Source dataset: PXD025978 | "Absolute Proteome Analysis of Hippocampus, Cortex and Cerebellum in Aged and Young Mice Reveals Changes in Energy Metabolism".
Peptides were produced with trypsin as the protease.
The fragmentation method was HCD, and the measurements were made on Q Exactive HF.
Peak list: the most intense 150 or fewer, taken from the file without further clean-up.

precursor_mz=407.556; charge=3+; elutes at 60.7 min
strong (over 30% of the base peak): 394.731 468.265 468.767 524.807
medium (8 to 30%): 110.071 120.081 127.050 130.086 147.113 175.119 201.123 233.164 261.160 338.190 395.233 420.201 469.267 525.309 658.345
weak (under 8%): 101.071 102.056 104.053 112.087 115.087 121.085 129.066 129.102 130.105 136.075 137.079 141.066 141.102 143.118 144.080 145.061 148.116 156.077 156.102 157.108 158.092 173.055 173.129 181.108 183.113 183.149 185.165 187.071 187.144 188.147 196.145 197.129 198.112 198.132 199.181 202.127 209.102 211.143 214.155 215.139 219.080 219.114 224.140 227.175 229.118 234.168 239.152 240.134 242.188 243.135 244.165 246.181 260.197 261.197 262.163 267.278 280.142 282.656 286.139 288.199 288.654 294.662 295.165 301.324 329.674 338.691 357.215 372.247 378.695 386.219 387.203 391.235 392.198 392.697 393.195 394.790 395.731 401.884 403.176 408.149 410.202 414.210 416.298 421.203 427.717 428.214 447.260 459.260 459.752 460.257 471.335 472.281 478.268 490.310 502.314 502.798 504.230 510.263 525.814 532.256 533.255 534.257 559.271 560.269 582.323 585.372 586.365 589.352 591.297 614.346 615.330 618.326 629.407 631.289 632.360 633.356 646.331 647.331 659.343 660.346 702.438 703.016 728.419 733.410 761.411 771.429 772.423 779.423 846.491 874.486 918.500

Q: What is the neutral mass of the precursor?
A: Computed: 1219.646 Da. Method: (m/z − 1.00728) × 3.

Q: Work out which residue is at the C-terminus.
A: Arginine, written R.

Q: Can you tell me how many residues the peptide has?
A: The peptide is 11 residues long.

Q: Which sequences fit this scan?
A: GDIFLVRGGMR (firm, 99%)

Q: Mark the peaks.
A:
175.119 → y1
420.201 → y4
288.654 → y5++
338.190 → y6++
394.731 → y7++
468.265 → y8++
524.807 → y9++
582.323 → y10++
173.055 → b2
286.139 → b3
157.108 → y1-H2O
158.092 → y1-NH3
403.176 → y4-NH3
559.271 → y5-NH3
280.142 → y5-NH3++
658.345 → y6-NH3
329.674 → y6-NH3++
771.429 → y7-NH3
386.219 → y7-NH3++
918.500 → y8-NH3
459.752 → y8-NH3++
145.061 → a2
401.884 → precursor-NH3+++
201.123 → internal-DI-CO
229.118 → internal-DI
233.164 → internal-IF-CO
261.160 → internal-IF
104.053 → M immonium
112.087 → R-NH3 immonium
120.081 → F immonium
121.085 → F immonium 13C
202.127 → internal-DI-CO 13C
234.168 → internal-IF-CO 13C
262.163 → internal-IF 13C
338.691 → y6++ 13C
395.233 → y7++ 13C
395.731 → y7++ 13C2
421.203 → y4 13C
460.257 → y8-NH3++ 13C
468.767 → y8++ 13C
469.267 → y8++ 13C2
525.309 → y9++ 13C
525.814 → y9++ 13C2
560.269 → y5-NH3 13C
659.343 → y6-NH3 13C
660.346 → y6-NH3 13C2